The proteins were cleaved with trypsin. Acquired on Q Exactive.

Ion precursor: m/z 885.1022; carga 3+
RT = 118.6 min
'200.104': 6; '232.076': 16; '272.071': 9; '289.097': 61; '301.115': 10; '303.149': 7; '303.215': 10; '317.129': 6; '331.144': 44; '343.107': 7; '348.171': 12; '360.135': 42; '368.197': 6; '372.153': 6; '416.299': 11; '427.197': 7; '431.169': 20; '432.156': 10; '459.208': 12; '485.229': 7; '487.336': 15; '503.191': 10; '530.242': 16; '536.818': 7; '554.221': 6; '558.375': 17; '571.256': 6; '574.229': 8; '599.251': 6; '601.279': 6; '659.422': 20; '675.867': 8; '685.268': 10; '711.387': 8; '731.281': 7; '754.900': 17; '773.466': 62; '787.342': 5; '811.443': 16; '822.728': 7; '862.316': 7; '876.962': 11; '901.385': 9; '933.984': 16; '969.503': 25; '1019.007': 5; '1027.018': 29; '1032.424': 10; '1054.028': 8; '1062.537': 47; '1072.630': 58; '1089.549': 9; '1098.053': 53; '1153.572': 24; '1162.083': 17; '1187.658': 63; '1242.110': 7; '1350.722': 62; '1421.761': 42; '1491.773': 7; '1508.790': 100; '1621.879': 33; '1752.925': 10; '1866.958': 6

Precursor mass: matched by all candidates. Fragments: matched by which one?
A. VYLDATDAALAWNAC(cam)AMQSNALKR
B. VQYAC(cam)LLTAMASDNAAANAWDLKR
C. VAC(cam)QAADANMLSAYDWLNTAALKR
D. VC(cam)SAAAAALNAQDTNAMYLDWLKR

C

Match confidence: high
Marked peaks:
  200.10 internal QA
  232.08 internal AC(cam)
  289.10 internal C(cam)Q
  301.12 internal DAN
  303.15 a3
  303.22 y2
  317.13 internal ANM
  331.14 b3
  360.14 internal AC(cam)Q
  372.15 internal ADAN
  416.30 y3
  431.17 internal AC(cam)QA
  432.16 internal DANM
  459.21 b4
  487.34 y4
  530.24 b5
  536.82 y9(2+)
  558.38 y5
  601.28 b6
  659.42 y6
  675.87 y11(2+)
  711.39 y12(2+)
  754.90 y13(2+)
  773.47 y7
  787.34 b8
  811.44 y14(2+)
  876.96 y15(2+)
  901.39 b9
  933.98 y16(2+)
  969.50 y17(2+)
  1027.02 y18(2+)
  1032.42 b10
  1054.03 y19-NH3(2+)
  1062.54 y19(2+)
  1072.63 y9
  1089.55 y20-NH3(2+)
  1098.05 y20(2+)
  1153.57 y21-NH3(2+)
  1162.08 y21(2+)
  1187.66 y10
  1242.11 y22(2+)
  1350.72 y11
  1421.76 y12
  1491.77 y13-NH3
  1508.79 y13
  1621.88 y14
  1752.93 y15
  1866.96 y16